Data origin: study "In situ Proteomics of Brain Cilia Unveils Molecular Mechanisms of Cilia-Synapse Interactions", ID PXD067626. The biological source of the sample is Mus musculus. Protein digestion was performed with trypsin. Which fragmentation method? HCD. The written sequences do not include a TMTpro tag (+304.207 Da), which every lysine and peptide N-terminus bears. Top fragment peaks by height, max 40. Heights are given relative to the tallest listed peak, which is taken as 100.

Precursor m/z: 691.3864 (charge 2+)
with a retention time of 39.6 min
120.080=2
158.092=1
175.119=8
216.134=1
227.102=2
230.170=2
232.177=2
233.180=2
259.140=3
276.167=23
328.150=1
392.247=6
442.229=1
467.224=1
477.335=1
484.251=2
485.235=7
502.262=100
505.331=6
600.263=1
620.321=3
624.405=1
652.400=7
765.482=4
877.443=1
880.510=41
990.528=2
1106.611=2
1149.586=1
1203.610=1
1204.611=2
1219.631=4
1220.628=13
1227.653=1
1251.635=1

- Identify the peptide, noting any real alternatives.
  SIFLDPETR
P(correct): 99%

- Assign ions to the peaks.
  m/z 175.119: y1
m/z 276.167: y2
m/z 502.262: y4
m/z 877.443: y7
m/z 990.528: y8
m/z 392.247: b1
m/z 505.331: b2
m/z 652.400: b3
m/z 765.482: b4
m/z 880.510: b5
m/z 1106.611: b7
m/z 158.092: y1-17
m/z 259.140: y2-17
m/z 484.251: y4-18
m/z 485.235: y4-17
m/z 600.263: y5-17
m/z 477.335: a2
m/z 624.405: a3
m/z 227.102: int. PE
m/z 328.150: int. PET
m/z 120.080: imm(F)

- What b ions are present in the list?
  b1, b2, b3, b4, b5 and b7.